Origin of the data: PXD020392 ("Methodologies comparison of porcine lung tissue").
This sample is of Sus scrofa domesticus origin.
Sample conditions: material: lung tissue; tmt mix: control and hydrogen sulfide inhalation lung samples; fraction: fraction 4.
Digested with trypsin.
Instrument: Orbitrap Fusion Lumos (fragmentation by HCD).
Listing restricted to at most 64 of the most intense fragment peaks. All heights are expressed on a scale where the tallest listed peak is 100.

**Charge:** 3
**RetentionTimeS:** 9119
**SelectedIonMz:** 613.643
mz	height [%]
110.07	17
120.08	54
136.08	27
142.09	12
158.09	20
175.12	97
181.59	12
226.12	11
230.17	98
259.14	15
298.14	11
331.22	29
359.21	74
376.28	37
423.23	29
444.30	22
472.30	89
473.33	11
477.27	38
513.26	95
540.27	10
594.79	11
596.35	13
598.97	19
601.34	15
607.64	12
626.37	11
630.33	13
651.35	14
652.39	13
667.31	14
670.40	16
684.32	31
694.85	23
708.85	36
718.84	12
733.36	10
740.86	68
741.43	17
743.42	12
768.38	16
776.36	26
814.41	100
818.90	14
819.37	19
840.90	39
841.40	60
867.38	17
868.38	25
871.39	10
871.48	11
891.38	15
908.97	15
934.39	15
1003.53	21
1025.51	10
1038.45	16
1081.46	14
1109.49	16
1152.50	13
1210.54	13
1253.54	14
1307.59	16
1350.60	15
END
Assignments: 175.12 y1; 423.23 y3; 651.35 y5; 814.41 y6; 684.32 y11 2+; 740.86 y12 2+; 359.21 b1; 472.30 b2; 670.40 b4; 741.43 b5; 1025.51 b7; 158.09 y1-NH3; 259.14 y2-NH3; 934.39 y7-NH3; 1081.46 y8-NH3; 1152.50 y9-NH3; 1253.54 y10-NH3; 1350.60 y11-NH3; 652.39 b4-H2O; 331.22 a1; 444.30 a2; 607.64 precursor-H2O 3+; 120.08 imm F; 136.08 imm Y; 230.17 intact tag
Sequence: [TMT6plex]-ELPTAFDYVEFTR and a sodium ion in place of a proton (+21.982 Da), position not fixed by the fragments
Probability: 0.90
From protein: Spectrin alpha chain, non-erythrocytic 1 (SPTAN1, A0A0B8RZ36)
Residues: 2435-2447
Measured neutral mass: 1837.907 Da